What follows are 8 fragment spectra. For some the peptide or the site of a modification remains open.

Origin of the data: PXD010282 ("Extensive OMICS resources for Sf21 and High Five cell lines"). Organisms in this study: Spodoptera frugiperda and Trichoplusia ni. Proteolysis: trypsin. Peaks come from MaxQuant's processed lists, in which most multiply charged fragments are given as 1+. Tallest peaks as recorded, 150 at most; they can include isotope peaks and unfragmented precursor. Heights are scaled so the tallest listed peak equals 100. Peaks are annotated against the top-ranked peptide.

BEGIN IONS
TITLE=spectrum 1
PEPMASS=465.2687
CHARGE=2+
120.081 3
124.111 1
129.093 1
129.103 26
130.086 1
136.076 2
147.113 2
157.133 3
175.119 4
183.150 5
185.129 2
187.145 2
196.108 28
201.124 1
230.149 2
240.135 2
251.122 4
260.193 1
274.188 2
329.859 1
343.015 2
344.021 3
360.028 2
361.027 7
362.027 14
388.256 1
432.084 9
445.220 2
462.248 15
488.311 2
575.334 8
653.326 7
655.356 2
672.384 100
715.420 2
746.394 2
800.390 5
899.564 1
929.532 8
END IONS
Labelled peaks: no assignments
Proposed peptides: not identified

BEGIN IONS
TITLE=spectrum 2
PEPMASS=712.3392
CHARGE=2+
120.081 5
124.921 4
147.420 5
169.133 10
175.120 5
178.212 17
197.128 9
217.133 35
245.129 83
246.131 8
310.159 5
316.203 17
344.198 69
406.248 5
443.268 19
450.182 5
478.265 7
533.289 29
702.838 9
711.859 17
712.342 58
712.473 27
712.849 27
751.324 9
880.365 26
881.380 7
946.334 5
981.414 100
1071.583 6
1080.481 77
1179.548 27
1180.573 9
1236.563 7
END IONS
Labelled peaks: no assignments
Proposed peptides: unassigned

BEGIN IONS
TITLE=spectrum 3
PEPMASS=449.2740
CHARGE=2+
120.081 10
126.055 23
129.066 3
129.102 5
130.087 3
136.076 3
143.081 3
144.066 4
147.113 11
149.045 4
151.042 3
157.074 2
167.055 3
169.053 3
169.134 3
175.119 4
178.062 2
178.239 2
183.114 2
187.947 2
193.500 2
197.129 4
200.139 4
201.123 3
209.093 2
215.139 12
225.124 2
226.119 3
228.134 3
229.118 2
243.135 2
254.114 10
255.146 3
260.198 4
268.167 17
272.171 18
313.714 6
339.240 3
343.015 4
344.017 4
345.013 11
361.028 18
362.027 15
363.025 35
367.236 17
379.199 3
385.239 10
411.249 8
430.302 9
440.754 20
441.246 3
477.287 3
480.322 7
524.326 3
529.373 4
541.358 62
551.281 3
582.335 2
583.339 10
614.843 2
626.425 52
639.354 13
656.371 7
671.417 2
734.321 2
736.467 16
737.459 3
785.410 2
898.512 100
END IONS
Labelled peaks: 147.113 = y1 +K, 260.198 = y2 +I, 430.302 = y4 +AV, 529.373 = y5 +V, 626.425 = y6 +P, 313.714 = y6 2+, 144.066 = b1 +[+42.0106]-T, 129.102 = y1-H2O, 130.087 = y1-NH3, 737.459 = y7-NH3, 254.114 = b2-H2O, 268.167 = int. PVA, 367.236 = int. PVAV, 480.322 = int. PVAVI
Proposed peptides:
#1 [+42.0106]-TQPVAVIK (95%)
Bonds covered: 6 of 7 | Organism: Trichoplusia ni

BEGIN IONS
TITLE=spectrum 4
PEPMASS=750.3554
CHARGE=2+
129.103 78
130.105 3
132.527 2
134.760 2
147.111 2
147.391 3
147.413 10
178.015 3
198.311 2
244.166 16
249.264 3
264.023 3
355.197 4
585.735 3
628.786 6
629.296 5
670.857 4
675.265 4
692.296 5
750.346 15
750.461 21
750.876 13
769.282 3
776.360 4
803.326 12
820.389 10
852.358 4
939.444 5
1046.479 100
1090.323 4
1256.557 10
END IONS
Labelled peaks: no assignments
Proposed peptides: no confident match

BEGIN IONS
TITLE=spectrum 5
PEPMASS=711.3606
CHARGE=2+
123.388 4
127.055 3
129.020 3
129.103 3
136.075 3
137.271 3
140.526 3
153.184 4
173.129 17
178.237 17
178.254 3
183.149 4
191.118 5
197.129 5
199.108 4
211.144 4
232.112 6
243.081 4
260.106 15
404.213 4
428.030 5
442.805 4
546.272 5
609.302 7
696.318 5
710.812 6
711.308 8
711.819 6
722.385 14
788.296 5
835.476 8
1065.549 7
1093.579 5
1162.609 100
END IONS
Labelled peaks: no assignments
Proposed peptides: unassigned

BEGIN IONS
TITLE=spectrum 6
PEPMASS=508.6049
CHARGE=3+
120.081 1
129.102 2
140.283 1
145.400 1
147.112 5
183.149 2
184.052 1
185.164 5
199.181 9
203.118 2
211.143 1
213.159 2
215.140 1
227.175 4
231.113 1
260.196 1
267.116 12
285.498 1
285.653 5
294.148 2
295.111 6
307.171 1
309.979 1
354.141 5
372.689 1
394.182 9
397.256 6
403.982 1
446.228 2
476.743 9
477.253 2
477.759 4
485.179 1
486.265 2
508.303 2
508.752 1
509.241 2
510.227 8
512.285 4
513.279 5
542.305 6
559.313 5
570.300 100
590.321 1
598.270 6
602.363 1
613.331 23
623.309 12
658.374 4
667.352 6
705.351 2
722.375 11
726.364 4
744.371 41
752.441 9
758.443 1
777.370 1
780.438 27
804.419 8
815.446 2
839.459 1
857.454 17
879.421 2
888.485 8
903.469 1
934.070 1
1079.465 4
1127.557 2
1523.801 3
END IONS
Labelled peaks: no assignments
Proposed peptides: no confident match

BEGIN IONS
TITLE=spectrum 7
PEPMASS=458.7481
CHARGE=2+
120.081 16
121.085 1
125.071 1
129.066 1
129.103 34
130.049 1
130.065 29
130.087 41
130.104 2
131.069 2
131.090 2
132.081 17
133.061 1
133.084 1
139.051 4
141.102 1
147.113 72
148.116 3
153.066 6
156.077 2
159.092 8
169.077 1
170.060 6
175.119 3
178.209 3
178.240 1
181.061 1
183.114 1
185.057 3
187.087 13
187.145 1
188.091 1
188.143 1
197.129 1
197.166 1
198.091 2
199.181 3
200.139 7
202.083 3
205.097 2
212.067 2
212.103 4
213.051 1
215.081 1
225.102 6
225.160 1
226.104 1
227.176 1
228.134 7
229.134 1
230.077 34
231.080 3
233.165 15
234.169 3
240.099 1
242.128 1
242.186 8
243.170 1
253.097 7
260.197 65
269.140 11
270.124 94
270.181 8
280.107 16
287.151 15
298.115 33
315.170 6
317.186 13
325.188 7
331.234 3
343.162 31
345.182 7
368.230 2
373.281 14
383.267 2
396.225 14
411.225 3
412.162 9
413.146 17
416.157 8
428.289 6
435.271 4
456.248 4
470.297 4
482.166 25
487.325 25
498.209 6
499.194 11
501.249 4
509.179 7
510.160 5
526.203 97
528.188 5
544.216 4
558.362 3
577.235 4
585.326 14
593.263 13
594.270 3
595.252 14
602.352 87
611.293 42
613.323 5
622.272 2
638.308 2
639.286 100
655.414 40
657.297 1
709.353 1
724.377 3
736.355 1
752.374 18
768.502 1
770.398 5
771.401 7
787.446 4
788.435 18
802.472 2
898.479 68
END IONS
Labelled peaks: 147.113 = y1 +K, 260.197 = y2 +I, 373.281 = y3 +I, 602.352 = y5 +ND, 544.216 = b4, 657.297 = b5 +I, 129.103 = y1-H2O, 130.087 = y1-NH3, 242.186 = y2-H2O, 243.170 = y2-NH3, 470.297 = y4-H2O, 585.326 = y5-NH3, 298.115 = b2-NH3, 412.162 = b3-NH3, 526.203 = b4-H2O, 639.286 = b5-H2O, 752.374 = b6-H2O, 287.151 = a2, 199.181 = int. II-CO, 202.083 = int. ND-CO, 227.176 = int. II, 230.077 = int. ND, 343.162 = int. NDI, 456.248 = int. NDII, 159.092 = immonium W, 131.090 = y1-NH3 isotope, 148.116 = y1 isotope, 231.080 = int. ND isotope
Proposed peptides:
#1 WQNDIIK (25%)
#2 QWNDIIK (10%)

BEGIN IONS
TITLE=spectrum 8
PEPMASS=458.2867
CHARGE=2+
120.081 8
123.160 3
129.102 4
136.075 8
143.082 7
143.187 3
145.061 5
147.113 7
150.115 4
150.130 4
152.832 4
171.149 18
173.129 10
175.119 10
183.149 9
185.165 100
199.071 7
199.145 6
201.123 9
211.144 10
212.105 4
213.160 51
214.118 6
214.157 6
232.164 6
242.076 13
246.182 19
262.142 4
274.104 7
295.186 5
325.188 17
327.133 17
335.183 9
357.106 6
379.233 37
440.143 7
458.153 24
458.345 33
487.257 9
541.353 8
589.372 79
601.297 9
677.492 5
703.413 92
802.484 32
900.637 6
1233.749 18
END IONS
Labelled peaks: no assignments
Proposed peptides: no reliable match